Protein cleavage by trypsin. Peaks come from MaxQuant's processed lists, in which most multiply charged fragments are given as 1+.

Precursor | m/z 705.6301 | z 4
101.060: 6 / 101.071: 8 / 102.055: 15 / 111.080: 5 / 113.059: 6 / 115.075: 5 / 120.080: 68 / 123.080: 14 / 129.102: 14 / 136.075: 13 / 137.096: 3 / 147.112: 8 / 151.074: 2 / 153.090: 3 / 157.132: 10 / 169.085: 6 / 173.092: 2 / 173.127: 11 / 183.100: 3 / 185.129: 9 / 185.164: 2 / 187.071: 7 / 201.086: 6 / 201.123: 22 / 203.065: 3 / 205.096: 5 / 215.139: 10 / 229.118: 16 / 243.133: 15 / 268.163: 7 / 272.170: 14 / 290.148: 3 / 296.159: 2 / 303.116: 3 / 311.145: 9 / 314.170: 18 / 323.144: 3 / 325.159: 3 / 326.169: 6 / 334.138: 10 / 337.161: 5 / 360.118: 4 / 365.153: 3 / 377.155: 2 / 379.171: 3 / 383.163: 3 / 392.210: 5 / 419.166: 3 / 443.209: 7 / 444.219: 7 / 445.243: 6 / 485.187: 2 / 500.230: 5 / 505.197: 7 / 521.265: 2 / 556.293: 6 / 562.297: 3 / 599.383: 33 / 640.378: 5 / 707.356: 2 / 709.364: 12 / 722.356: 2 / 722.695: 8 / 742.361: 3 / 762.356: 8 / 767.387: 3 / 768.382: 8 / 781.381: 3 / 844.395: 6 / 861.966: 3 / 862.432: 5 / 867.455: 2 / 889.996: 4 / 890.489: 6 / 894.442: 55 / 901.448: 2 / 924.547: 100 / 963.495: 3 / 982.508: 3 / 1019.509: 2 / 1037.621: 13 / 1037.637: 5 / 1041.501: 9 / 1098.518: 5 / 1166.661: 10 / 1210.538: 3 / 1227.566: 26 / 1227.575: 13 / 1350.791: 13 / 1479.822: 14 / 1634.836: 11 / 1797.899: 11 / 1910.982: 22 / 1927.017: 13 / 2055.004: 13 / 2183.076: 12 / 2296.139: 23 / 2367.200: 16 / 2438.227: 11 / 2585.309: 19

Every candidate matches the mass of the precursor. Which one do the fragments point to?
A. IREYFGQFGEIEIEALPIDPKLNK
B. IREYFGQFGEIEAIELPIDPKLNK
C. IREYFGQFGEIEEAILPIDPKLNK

The answer is B. Counting the matched b and y ions gives 14 for A, 16 for B and 14 for C.

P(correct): 0.99
Fragment annotation:
101.071 → imm. Q
102.055 → imm. E
120.080 → imm. F
129.102 → y1-H2O
136.075 → imm. Y
147.112 → y1
296.159 → internal IEA-H2O
314.170 → internal IEA
326.169 → internal PID
334.138 → internal FGE
443.209 → internal EIEA
521.265 → b8++
562.297 → b4
599.383 → y5
640.378 → y11++
709.364 → b5
762.356 → b13-NH3++
889.996 → y16++
894.442 → b7
924.547 → y8
1037.637 → y9
1041.501 → b8
1098.518 → b9
1166.661 → y10
1210.538 → b10-NH3
1227.575 → b10
1350.791 → y12
1479.822 → y13